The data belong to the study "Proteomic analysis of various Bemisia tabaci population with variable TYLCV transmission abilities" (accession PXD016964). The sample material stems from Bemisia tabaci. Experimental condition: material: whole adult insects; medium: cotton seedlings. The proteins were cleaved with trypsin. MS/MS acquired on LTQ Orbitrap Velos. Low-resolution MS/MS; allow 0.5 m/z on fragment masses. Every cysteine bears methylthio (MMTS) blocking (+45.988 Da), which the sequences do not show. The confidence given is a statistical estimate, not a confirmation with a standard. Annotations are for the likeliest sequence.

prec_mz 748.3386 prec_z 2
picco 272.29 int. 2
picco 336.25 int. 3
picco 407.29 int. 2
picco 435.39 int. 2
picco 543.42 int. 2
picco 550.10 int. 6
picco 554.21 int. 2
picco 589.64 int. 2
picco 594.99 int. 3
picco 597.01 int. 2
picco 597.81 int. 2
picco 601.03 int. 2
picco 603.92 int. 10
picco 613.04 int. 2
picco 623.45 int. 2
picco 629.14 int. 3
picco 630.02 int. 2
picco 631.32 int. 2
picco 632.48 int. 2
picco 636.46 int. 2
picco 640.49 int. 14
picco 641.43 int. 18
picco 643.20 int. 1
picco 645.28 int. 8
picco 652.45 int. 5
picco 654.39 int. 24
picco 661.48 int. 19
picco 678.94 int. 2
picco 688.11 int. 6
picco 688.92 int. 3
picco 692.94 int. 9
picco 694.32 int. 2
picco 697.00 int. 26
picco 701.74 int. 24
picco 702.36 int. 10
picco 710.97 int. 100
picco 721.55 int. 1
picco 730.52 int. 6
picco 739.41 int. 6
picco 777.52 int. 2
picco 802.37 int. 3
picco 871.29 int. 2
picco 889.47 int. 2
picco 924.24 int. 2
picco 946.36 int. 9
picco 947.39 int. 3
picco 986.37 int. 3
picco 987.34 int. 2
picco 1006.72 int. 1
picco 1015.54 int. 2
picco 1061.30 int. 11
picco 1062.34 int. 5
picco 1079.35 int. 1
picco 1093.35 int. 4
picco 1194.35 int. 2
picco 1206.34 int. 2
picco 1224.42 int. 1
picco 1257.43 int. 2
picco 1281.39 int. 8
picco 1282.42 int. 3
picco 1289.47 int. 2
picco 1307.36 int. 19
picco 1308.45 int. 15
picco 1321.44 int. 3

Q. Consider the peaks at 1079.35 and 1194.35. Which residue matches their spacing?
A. It works out to 115.00, which fits aspartate (D) (residue mass 115.03).

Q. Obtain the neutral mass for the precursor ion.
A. 1494.663 Da, the result of (m/z minus 1.00728) times 2.

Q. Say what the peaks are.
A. 550.10 is b5, 554.21 is y5, 603.92 is y11-H2O++, 641.43 is y12++, 654.39 is b12++, 694.32 is b7, 701.74 is b13-H2O++, 710.97 is b13++, 739.41 is p-H2O++, 802.37 is y7, 871.29 is y8-H2O, 889.47 is y8, 946.36 is y9, 947.39 is y9 M+1, 1061.30 is y10 or b10-H2O, 1079.35 is b10, 1194.35 is b11, 1281.39 is y12, 1282.42 is y12 M+1, 1289.47 is b12-H2O, 1307.36 is b12, 1308.45 is b12 M+1

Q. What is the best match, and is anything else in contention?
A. DVGYDGSTFHDLLG
Chance of being right: 0.99